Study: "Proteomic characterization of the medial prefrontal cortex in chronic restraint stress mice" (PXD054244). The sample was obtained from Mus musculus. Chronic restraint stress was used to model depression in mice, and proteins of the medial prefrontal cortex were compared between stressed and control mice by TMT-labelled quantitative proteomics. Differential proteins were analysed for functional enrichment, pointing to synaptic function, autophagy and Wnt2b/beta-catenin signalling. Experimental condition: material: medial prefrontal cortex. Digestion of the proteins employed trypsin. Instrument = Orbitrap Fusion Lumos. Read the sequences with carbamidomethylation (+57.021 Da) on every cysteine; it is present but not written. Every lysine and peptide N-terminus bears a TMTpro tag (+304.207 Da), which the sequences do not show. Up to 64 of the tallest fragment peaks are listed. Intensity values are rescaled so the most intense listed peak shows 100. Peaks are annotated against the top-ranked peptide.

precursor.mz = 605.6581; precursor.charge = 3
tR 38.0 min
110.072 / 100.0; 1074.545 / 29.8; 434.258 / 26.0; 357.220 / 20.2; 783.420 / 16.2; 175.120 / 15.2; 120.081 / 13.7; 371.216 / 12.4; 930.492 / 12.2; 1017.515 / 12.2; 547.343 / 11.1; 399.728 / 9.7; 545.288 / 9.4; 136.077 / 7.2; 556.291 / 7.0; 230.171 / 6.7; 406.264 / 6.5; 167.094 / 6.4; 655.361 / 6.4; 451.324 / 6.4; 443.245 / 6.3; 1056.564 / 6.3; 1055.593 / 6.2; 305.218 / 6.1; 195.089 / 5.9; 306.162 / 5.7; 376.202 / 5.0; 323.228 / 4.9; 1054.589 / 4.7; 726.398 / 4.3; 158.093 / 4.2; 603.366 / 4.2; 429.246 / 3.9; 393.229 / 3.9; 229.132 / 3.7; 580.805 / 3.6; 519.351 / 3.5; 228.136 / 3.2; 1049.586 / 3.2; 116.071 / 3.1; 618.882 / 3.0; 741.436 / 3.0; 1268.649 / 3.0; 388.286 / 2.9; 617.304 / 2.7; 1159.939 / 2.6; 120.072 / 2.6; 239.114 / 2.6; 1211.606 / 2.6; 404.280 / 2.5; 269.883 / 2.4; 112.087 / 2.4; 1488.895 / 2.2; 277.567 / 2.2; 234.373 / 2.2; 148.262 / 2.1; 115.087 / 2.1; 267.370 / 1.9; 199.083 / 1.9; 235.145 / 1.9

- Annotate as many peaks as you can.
  175.12 y1, 393.23 y3, 556.29 y4, 655.36 y5, 726.40 y6, 783.42 y7, 930.49 y8, 1017.52 y9, 1074.55 y10, 1211.61 y11, 434.26 b1, 547.34 b2, 741.44 b4, 371.22 b4^2, 399.73 b5^2, 443.25 b6^2, 545.29 b8^2, 580.81 b9^2, 158.09 y1-NH3, 229.13 y2-NH3, 376.20 y3-NH3, 406.26 a1, 519.35 a2, 167.09 int GH-CO, 195.09 int GH, 228.14 int GAV, 110.07 H immonium, 112.09 R-NH3 immonium, 120.08 F immonium, 136.08 Y immonium, 305.22 cleaved tag

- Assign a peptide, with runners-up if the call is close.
  EIGHGSFGAVYFAR [99%]

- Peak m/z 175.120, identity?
  You are looking at y1 at m/z 175.120, which corresponds to the last residue (R), charge 1+.

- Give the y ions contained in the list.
  y1, y3, y4, y5, y6, y7, y8, y9, y10 and y11.

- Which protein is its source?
  Serine/threonine-protein kinase TAO1 (Taok1, Q5F2E8), residues 33 to 46 (shared; other genes: 1).